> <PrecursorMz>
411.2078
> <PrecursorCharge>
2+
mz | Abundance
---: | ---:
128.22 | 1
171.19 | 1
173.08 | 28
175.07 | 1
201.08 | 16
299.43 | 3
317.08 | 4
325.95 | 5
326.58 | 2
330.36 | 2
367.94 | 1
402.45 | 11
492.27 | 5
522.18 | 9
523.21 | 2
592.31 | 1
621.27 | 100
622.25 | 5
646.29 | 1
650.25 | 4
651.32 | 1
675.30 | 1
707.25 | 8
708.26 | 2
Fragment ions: 492.27 = y4; 621.27 = y5; 201.08 = b2; 675.30 = b6; 173.08 = a2; 402.45 = parent-H2O++; 622.25 = y5 13C
Sequence: SIEDVMK
Confidence: secure, 99%
Modifications: none | Formula: C34H60N8O13S | Theoretical neutral mass: 820.4001 Da | Intensity explained: 77% | Bonds covered: 3 of 6 | Observed mass: 820.401 Da

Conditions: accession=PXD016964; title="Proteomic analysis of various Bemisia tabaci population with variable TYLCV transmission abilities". Organism: Bemisia tabaci. Sample conditions: material: whole adult insects; medium: cotton seedlings. Digestion protease: trypsin. Recorded on LTQ Orbitrap Velos. Fragment masses are of low resolution, good to about 0.5 m/z.